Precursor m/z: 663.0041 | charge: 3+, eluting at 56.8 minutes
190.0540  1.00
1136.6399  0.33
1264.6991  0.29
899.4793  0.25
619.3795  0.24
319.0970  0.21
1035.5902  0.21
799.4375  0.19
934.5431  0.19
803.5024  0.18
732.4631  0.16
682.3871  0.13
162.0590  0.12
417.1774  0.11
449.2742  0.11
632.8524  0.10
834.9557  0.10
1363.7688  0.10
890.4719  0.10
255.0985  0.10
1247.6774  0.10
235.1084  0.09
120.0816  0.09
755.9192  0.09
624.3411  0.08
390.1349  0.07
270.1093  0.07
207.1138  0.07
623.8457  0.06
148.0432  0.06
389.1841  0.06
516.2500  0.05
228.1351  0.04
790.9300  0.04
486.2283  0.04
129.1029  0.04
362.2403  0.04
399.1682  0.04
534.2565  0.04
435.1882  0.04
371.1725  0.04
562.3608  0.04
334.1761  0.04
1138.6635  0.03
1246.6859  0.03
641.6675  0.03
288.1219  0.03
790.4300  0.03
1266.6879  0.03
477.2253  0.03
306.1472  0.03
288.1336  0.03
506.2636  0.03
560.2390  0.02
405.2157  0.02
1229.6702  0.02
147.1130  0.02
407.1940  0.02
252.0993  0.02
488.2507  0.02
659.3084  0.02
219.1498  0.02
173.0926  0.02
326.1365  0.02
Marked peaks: y1 at 147.11 | y3 at 362.24 | y4 at 449.27 | y5 at 562.36 | y6 at 619.38 | y7 at 732.46 | y8 at 803.50 | y9 at 934.54 | y10 at 1035.59 | y11 at 1136.64 | y12 at 1264.70 | y12 2+ at 632.85 | y13 at 1363.77 | y13 2+ at 682.39 | y14 2+ at 755.92 | y15 2+ at 799.44 | y16 2+ at 834.96 | y17 2+ at 899.48 | b1 at 190.05 | b2 at 319.10 | b3 at 390.13 | y1-H2O at 129.10 | y12-H2O at 1246.69 | y12-NH3 at 1247.68 | y12-H2O 2+ at 623.85 | y12-NH3 2+ at 624.34 | y15-H2O 2+ at 790.43 | y15-NH3 2+ at 790.93 | y17-H2O 2+ at 890.47 | b2-CH4SO at 255.10 | b3-CH4SO at 326.14 | b5-CH4SO at 560.24 | b6-CH4SO at 659.31 | a1 at 162.06 | precursor-CH4SO 3+ at 641.67 | internal SF-CO at 207.11 | internal VQ at 228.14 | internal SF at 235.11 | internal EAS-H2O at 270.11 | internal EAS at 288.12 | internal ASF-H2O at 288.13 | internal ASF at 306.15 | internal SFV at 334.18 | internal ASFV at 405.22 | internal EASF at 435.19 | imm. F at 120.08
Candidate: [+42.0106]-M[+15.9949]EASFVQTTMALGLSSKK, confident, 99%
Chemical formula: C85H143N21O29S2; Calculated mass: 1985.9802 Da; Precursor error: +5.2 ppm; Intensity explained: 89%; Cleavages seen: 16 of 17; Protein match: RUN domain-containing protein 3A (RUNDC3A, Q59EK9); Location: 1-18; Organism: Homo sapiens; Precursor neutral mass: 1985.990 Da; Residues whose order the peaks leave open: S16-K17

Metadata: Organism of origin: Homo sapiens. The protease used was trypsin. Peptides were fragmented with HCD.